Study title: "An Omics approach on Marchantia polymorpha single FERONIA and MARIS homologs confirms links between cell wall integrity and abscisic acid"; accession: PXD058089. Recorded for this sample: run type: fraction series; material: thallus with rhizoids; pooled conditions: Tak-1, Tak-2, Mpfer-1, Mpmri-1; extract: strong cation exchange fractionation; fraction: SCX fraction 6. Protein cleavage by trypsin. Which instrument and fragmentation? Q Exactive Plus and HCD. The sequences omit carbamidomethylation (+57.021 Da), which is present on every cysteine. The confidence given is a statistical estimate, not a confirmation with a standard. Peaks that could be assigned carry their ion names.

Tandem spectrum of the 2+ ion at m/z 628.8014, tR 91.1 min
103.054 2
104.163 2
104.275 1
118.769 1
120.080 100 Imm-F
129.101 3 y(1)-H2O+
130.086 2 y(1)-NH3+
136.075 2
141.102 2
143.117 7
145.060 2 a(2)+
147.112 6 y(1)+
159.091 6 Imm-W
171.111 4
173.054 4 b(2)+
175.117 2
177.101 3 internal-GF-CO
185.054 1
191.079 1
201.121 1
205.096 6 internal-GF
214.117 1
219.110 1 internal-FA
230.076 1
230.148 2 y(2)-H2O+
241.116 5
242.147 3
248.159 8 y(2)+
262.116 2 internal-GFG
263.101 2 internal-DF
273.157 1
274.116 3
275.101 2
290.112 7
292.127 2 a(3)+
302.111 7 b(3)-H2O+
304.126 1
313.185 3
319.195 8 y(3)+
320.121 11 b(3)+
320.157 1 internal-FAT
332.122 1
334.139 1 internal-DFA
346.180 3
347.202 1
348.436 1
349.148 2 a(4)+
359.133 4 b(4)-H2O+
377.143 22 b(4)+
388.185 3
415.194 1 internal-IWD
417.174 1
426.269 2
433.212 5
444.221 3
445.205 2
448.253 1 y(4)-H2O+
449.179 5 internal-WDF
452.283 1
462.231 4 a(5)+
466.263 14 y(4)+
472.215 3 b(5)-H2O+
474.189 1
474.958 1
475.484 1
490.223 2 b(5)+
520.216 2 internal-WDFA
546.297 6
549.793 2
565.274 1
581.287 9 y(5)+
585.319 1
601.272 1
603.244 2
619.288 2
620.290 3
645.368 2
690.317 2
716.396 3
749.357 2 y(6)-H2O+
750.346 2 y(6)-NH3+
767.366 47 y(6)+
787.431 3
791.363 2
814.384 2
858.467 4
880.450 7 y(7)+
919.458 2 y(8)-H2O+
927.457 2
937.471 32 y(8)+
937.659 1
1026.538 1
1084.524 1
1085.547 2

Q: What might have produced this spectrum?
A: DGFGIWDFATK
Confidence in the match: 0.99
Likely also present: VAAAIADSDIVAAAVLSGNR, 3+, precursor 628.68. Ions: b(2)+ at 171.111, y(1)+ at 175.117, b(3)+ at 242.147, b(4)+ at 313.185, y(3)+ at 346.180, b(5)+ at 426.269, y(4)+ at 433.212, y(5)+ at 546.297, y(7)+ at 716.396, y(8)+ at 787.431, b(9)+ at 814.384, y(9)+ at 858.467, b(11)+ at 1026.538